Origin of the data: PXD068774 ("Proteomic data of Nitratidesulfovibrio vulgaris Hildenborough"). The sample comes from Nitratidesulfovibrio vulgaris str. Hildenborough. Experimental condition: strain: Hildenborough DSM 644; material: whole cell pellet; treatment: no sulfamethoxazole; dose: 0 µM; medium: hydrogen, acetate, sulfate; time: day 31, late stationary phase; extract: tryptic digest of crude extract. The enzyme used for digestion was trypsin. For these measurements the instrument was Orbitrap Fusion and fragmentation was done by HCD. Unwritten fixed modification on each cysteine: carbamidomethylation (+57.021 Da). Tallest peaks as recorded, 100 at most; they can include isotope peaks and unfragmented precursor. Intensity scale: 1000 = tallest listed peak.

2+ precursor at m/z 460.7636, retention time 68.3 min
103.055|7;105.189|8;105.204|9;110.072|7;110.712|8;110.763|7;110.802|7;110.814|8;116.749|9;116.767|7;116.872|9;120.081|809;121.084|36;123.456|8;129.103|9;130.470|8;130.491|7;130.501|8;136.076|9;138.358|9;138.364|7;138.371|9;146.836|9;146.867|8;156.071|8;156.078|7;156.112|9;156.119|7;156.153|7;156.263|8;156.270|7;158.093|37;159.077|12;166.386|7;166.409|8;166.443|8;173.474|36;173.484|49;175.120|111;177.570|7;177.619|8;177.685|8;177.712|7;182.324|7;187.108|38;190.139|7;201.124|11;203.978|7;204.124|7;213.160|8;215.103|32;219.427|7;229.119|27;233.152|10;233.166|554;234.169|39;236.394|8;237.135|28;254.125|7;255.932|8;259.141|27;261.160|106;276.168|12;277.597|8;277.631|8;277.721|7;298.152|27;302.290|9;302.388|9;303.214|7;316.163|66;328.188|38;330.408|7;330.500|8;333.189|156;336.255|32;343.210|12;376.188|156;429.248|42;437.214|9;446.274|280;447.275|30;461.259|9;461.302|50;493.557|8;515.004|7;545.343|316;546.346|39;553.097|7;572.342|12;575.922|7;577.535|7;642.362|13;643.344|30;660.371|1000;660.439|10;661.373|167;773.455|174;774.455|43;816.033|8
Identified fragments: 120.08 -> imm. F, 121.08 -> imm. F isotope, 158.09 -> y1-NH3, 159.08 -> int(GT), 175.12 -> y1, 187.11 -> int(DV-CO), 201.12 -> int(LD-CO), 213.16 -> int(VL), 215.10 -> int(DV), 229.12 -> int(LD), 233.17 -> a2, 234.17 -> a2 isotope, 259.14 -> y2-NH3, 261.16 -> b2, 276.17 -> y2, 316.16 -> y3-NH3, 328.19 -> int(LDV), 333.19 -> y3, 376.19 -> b3, 429.25 -> y4-NH3, 446.27 -> y4, 447.28 -> y4 isotope, 545.34 -> y5, 546.35 -> y5 isotope, 642.36 -> y6-H2O, 643.34 -> y6-NH3, 660.37 -> y6, 661.37 -> y6 isotope, 773.46 -> y7, 774.46 -> y7 isotope
Shortlist:
1) FLDVLGTR	99%
Chemical formula: C42H69N11O12; Calculated monoisotopic mass: 919.5127 Da; Intensity explained: 86%; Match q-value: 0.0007; Protein match: ThiJ/PfpI family protein (DVU_0995, Q72DD4); Taxon: Nitratidesulfovibrio vulgaris; Order taken from the database: none